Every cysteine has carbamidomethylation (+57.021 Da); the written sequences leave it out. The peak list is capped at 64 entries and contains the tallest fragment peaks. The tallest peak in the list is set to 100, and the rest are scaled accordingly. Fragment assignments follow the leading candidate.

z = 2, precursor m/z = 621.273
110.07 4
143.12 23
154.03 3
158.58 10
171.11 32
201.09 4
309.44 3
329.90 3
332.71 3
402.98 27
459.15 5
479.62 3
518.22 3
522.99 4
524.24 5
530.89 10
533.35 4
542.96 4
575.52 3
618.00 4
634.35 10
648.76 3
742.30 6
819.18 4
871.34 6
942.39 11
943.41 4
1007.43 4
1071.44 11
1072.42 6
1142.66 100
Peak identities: 143.12: a2+, 171.11: b2+, 524.24: y4+, 742.30: y6+, 871.34: y7+, 942.39: y8+, 1071.44: y9+
Likeliest peptide: VAEAEM[Oxidation]ATM[Oxidation]EK (near certain, 99%)
Mods: oxidation on M6 and oxidation on M9
Chemical formula: C49H84N12O21S2
Calculated mass: 1240.5315 Da
Protein match: Leucine--tRNA ligase (leuS, Q8XBN8)
Position in protein: 290-300
Neutral mass: 1240.531 Da
Residues whose order the peaks leave open: V1-A2, M6-A7, T8-K11

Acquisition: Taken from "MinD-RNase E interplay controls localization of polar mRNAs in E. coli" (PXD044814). The sample was sourced from Escherichia coli. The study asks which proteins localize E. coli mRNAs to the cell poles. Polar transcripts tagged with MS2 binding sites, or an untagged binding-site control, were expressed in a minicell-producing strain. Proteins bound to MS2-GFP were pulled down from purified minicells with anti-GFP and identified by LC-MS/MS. The sample: strain: chi1488 (minicell-producing); material: minicells (cell poles); extract: anti-GFP pull-down of MS2-GFP-bound RNA, on-bead tryptic digest. The digest was prepared with trypsin. Mass spectrometer used: Q Exactive Plus. Peaks come from MaxQuant's processed lists, in which most multiply charged fragments are given as 1+.